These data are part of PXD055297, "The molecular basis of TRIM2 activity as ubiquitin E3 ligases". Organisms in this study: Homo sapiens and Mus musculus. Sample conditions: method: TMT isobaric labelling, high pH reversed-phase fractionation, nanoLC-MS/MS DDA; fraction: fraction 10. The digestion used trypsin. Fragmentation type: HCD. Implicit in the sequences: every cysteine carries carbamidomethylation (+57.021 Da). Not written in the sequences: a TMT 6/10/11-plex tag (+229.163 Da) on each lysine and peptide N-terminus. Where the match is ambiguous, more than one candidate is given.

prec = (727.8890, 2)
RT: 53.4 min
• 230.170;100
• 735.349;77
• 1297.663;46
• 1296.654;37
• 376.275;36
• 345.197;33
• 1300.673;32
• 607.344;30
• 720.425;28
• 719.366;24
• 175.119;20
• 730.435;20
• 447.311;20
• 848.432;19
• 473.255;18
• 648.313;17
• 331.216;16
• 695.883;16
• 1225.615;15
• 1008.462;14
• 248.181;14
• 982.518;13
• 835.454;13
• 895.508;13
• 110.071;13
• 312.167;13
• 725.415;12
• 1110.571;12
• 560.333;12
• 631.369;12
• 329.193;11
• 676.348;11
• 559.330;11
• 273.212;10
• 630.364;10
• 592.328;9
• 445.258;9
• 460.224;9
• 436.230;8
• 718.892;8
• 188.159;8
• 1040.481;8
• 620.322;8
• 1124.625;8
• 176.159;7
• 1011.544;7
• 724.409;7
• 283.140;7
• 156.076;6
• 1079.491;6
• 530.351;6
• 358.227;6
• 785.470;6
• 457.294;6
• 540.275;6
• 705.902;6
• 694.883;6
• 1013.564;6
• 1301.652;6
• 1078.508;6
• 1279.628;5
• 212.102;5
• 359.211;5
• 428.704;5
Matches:
#1 DQFDICAK: 99%
Elemental formula: C58[13C]8H105N13[15N]2O19S; Theoretical neutral mass: 1453.7641 Da; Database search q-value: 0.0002; Observed mass: 1453.763 Da
Ion assignments: 376.275 [y1]; 447.311 [y2]; 607.344 [y3]; 720.425 [y4]; 835.454 [y5]; 982.518 [y6]; 1110.571 [y7]; 345.197 [b1]; 473.255 [b2]; 620.322 [b3]; 735.349 [b4]; 848.432 [b5]; 1008.462 [b6]; 1079.491 [b7]; 445.258 [a2]; 592.328 [a3]; 230.170 [cleaved tag]